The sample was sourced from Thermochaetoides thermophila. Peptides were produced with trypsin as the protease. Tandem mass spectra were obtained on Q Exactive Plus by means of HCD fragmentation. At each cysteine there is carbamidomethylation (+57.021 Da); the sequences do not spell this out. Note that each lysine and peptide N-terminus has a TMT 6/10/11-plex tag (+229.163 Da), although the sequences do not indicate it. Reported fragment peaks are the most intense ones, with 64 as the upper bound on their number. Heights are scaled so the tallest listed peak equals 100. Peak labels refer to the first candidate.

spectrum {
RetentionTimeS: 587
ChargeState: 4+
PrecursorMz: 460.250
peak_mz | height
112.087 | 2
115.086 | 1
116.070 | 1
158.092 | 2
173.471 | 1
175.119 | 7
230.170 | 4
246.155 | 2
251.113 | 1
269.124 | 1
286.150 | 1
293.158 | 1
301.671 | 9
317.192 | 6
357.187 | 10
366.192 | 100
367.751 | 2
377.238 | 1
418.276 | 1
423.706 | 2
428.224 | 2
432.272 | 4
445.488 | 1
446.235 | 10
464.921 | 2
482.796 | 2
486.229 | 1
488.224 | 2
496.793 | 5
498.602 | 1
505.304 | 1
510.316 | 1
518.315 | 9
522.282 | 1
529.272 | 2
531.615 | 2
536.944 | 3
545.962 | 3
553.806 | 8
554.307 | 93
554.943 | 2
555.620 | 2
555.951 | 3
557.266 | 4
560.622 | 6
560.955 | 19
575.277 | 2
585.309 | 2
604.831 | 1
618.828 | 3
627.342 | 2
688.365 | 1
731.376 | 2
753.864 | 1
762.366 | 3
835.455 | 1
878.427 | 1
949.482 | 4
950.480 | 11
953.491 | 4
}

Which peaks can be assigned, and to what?
175.119 is y1; 246.155 is y2; 317.192 is y3; 446.235 is y4; 301.671 is y5^2; 731.376 is y6; 366.192 is y6^2; 423.706 is y7^2; 488.224 is y8^2; 377.238 is b1; 367.751 is b2^2; 432.272 is b3^2; 496.793 is b4^2; 554.307 is b5^2; 618.828 is b6^2; 464.921 is b7^3; 531.615 is b9^3; 158.092 is y1-NH3; 428.224 is y4-H2O; 585.309 is y5-NH3; 293.158 is y5-NH3^2; 357.187 is y6-H2O^2; 688.365 is b7-NH3^2; 286.150 is internal-ER; 486.229 is internal-EREA; 112.087 is imm R-NH3; 230.170 is cleaved tag

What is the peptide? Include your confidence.
FKEEDEREAAR
Match probability: 0.99

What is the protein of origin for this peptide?
Heat shock protein 70-like protein (CTHT_0007430, G0RYP6, Chaetomium thermophilum), residues 524 to 534.

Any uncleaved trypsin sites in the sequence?
2: after K2 and R7.